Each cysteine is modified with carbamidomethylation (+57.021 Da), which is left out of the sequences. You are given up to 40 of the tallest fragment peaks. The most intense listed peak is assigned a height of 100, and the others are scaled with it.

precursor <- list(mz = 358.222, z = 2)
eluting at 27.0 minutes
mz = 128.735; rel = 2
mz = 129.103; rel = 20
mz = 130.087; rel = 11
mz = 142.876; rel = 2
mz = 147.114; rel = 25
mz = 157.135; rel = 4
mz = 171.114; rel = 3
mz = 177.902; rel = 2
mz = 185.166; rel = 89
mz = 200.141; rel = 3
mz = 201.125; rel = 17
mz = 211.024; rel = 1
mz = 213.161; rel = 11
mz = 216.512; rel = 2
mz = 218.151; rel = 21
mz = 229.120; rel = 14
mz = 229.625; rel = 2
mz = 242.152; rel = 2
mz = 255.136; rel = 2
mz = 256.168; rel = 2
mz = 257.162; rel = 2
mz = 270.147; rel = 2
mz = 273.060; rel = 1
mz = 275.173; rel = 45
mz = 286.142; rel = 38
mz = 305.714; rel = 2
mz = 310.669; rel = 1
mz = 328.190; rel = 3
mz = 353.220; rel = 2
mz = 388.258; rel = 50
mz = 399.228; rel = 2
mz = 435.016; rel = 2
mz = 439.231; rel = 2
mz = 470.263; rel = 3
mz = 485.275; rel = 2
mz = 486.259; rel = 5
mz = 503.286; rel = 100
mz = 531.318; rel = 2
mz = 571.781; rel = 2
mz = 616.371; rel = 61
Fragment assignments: 147.114 y1, 218.151 y2, 275.173 y3, 388.258 y4, 503.286 y5, 616.371 y6, 213.161 b2, 328.190 b3, 129.103 y1-H2O, 130.087 y1-NH3, 200.141 y2-H2O, 201.125 y2-NH3, 257.162 y3-H2O, 485.275 y5-H2O, 486.259 y5-NH3, 185.166 a2, 171.114 int. LG, 229.120 int. ID, 242.152 int. LGA, 286.142 int. DLG, 399.228 int. IDLG
Best candidate: VIDLGAK 99%
PTMs: none
Molecular formula: C32H58N8O10
Cleavages seen: 6 of 6
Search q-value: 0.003
From protein: Translation initiation factor eIF2B subunit delta (LOC113496780, A0A7E5VUG7)
Residues: 245-251
Precursor neutral mass: 714.429 Da

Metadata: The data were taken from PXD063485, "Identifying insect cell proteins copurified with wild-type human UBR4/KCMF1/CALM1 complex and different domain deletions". Source species: Trichoplusia ni. Recorded for this sample: strain: High Five cells; material: purified recombinant human UBR4/KCMF1/CALM1 complex with copurified insect proteins; extract: HisTrap affinity and size-exclusion purification. Cleaved with trypsin. Data were collected with HCD fragmentation on Orbitrap Exploris 480.